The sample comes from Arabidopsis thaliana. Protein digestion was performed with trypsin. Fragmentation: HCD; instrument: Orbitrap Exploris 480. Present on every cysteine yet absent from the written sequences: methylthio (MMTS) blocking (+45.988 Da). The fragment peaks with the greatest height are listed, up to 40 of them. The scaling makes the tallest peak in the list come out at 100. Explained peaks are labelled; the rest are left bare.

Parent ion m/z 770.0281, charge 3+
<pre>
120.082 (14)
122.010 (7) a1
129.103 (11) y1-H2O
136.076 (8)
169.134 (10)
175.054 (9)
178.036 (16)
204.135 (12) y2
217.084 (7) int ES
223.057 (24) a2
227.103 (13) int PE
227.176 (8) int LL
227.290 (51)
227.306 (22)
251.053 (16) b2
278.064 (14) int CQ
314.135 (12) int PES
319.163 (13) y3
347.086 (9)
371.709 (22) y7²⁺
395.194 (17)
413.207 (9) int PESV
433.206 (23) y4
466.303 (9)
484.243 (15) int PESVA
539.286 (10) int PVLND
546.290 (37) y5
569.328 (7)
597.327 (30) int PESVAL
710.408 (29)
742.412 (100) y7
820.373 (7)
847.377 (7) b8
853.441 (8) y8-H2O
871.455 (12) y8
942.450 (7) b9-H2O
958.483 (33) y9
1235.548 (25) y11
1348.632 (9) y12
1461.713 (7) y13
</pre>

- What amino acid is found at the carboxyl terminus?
  Lysine (K).

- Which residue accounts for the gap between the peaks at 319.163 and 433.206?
  They sit 114.043 apart, and that matches asparagine (N) (residue mass 114.043).

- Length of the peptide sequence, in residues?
  Length: 21 residues.

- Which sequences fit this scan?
  CTPESVALLLCQSEPVLNDGK 99%

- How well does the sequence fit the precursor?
  The expected m/z is 770.0279, making the error +0.2 ppm.

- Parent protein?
  Thioredoxin superfamily protein (At5g14240, Q9LYA5), residues 196 to 216 (other genes whose proteins hold it: 1).